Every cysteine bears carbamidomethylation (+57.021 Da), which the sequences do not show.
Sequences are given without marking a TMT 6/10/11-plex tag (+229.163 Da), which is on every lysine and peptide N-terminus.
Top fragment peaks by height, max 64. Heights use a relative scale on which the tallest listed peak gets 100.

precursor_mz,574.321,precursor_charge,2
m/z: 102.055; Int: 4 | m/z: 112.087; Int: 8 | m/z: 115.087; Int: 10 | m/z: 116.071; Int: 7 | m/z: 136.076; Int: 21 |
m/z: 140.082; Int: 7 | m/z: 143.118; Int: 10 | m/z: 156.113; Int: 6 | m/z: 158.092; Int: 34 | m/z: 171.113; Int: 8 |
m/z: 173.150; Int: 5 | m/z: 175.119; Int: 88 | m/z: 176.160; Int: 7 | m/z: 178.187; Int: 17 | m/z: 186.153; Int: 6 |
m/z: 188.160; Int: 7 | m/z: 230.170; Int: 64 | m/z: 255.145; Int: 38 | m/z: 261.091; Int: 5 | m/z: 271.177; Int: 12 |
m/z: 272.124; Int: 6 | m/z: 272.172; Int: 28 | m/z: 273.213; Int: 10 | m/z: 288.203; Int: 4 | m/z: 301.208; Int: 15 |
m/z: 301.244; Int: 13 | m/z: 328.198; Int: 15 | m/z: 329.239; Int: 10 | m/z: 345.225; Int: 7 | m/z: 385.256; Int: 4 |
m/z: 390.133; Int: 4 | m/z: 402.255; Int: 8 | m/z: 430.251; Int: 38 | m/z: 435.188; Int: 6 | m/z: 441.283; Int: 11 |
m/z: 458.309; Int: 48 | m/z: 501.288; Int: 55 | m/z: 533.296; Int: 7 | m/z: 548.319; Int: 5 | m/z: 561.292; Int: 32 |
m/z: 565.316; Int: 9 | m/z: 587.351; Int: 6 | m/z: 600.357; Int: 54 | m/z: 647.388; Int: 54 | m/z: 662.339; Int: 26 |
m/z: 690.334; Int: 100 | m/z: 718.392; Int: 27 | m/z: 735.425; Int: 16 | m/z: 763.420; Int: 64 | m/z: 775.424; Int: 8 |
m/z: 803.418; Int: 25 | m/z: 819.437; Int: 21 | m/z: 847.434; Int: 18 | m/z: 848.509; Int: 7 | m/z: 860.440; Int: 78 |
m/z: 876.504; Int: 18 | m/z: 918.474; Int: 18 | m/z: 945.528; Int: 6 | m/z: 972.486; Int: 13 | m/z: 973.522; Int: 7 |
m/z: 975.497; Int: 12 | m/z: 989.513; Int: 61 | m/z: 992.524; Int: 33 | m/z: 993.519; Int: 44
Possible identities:
- AEMELGLR | 99%
Molecular formula: C46[13C]4H87N12[15N]O15S
Bonds covered: 7 of 7
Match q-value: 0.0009
Species: Homo sapiens
Order not shown by the fragments: none
Explained peaks: immonium E (102.055), immonium R-NH3 (112.087), int(LG-CO) (143.118), y1-NH3 (158.092), int(LG) (171.113), y1 (175.119), tag ion (230.170), int(EM) (261.091), y2-NH3 (271.177), a1 (273.213), y2 (288.203), b1 (301.208), y3-NH3 (328.198), y3 (345.225), int(EME) (390.133), a2 (402.255), b2 (430.251), y4-NH3 (441.283), y4 (458.309), a3 (533.296), b3 (561.292), precursor-H2O++ (565.316), y5 (587.351), a4 (662.339), b4 (690.334), y6 (718.392), a5 (775.424), b5 (803.418), y7 (847.434), b6 (860.440), a7 (945.528), b7 (973.522)
Probably co-isolated: VGDVYIPR [z=2] - y2 (272.172), y3 (385.256), b3 (501.288), y4 (548.319), b4 (600.357), y5 (647.388), b5 (763.420), y7 (819.437), b6 (876.504)

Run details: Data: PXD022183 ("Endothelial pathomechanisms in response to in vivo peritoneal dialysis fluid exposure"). organism=Homo sapiens. Digestion was done with trypsin. Fragmentation by HCD; spectra measured on Q Exactive.